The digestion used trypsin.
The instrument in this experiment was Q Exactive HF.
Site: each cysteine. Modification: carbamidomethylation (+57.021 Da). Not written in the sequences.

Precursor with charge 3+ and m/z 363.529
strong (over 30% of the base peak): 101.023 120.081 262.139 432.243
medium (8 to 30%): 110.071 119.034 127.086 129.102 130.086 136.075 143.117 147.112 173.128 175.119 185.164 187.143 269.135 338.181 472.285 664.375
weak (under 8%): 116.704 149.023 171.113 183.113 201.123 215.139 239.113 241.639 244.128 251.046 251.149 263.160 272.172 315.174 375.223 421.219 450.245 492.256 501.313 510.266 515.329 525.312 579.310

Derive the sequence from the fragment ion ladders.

Precursor m/z 363.529 at 3+ works out to 1087.565 Da neutral mass.

Take water plus a proton (19.018) as the start and read the y series from the C-terminus:
y1 147.112: +128.094 = K
y2 262.139: +115.027 = D
y3 375.223: +113.084 = L/I
y4 432.243: +57.020 = G
y5 579.310: +147.067 = F
The gap from the last y ion to the whole peptide (MH+) is 509.26, which corresponds to residues left unassigned

The b series is read from the N-terminus and starts from a proton (1.007):
b2 201.123: +200.116 = tentatively L/I + S, or T + V, order unknown
b3 338.181: +137.058 = H
b5 510.266: +172.085 = tentatively A + T, order unknown

So far the sequence reads {200.116}H{172.085}FGLDK, with masses in place of the unread parts. L stands for leucine or isoleucine, which have the same mass.

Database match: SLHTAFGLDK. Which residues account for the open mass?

SL weighs 200.116, for the gap of 200.116.
TA weighs 172.085, for the gap of 172.085.
The peptide's calculated mass is 1087.566 Da.

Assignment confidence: very high, 99%
Marked peaks: {"147.112": "y1", "262.139": "y2", "375.223": "y3", "432.243": "y4", "579.310": "y5", "201.123": "b2", "338.181": "b3", "510.266": "b5", "129.102": "y1-H2O", "130.086": "y1-NH3", "244.128": "y2-H2O", "183.113": "b2-H2O", "421.219": "b4-H2O", "492.256": "b5-H2O", "173.128": "a2", "143.117": "internal GL-CO", "171.113": "internal GL", "239.113": "internal HT", "251.149": "internal LH", "110.071": "imm H", "120.081": "imm F"}